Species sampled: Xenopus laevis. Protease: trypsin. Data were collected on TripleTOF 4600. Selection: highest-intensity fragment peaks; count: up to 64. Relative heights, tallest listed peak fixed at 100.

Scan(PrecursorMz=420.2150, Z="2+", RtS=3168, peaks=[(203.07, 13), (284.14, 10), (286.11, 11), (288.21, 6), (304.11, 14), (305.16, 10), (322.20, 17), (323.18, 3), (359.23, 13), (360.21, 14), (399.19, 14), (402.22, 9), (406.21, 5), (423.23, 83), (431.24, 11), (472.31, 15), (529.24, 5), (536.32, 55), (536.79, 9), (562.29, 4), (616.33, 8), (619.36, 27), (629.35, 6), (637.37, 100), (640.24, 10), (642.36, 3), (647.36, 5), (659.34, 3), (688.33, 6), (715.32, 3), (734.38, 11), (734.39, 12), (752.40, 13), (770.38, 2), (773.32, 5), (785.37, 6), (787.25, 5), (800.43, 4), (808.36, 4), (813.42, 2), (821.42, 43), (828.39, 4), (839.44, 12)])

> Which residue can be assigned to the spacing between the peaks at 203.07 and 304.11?
The residue matching the gap of 101.04 is threonine (T), residue mass 101.05.

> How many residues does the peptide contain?
Peptide length = 7 residues.

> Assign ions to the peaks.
[(203.07, "b2"), (304.11, "b3"), (305.16, "y2-17"), (399.19, "b4-18"), (406.21, "y3-17"), (423.23, "y3"), (536.32, "y4"), (619.36, "y5-18"), (637.37, "y5"), (734.38, "y6-18"), (752.40, "y6")]

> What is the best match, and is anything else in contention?
SDTLTFR
ID confidence: almost certain, 98%